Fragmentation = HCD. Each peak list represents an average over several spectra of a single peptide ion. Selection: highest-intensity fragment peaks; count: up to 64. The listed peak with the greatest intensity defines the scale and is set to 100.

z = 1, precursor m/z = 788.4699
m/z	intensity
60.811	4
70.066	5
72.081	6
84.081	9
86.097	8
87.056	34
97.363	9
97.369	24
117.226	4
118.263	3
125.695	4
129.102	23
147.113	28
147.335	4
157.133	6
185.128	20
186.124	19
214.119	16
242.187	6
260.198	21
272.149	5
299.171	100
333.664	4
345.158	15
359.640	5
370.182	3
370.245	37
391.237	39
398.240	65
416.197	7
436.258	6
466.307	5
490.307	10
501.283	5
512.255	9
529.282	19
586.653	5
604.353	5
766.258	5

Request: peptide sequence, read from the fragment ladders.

Precursor (1+) at m/z 788.4699: neutral mass 787.463 Da.

y series, read from the C-terminus, starting from water plus a proton (19.018):
y1 147.113: +128.095 = K
y2 260.198: +113.085 = L/I
y3 391.237: +131.039 = M
y4 490.307: +99.070 = V
y5 604.353: +114.046 = N
Last y -> MH+ (whole peptide): 184.12 = a mass that would fit A + L/I

b ions, from the N-terminus, starting at a proton (1.007):
b2 185.128: +184.121 = a mass that would fit A + L/I
b3 299.171: +114.043 = N
b4 398.240: +99.069 = V
b5 529.282: +131.042 = M
From the final b ion to the whole peptide (MH+ minus water): 241.18 = a mass that would fit K + L/I

The steps fix [184.121]NVMLK, where a mass stands for residues that they leave open. Read L as L or I.

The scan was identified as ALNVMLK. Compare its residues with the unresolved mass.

Gap 184.121 -> AL (184.121)
Its calculated mass is 787.463 Da, and the precursor gives 787.463.

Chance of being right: 0.99
Ions assigned: y1+ 147.113, y2+ 260.198, y3+ 391.237, y4+ 490.307, y5+ 604.353, b2+ 185.128, b3+ 299.171, b4+ 398.240, b5+ 529.282, y1-H2O+ 129.102, y2-H2O+ 242.187, b5-NH3+ 512.255, a2+ 157.133, a4+ 370.245, a5+ 501.283, internal NV-CO 186.124, internal NV 214.119, internal NVM 345.158, immonium V 72.081, immonium K-NH3 84.081, immonium L/I 86.097, immonium N 87.056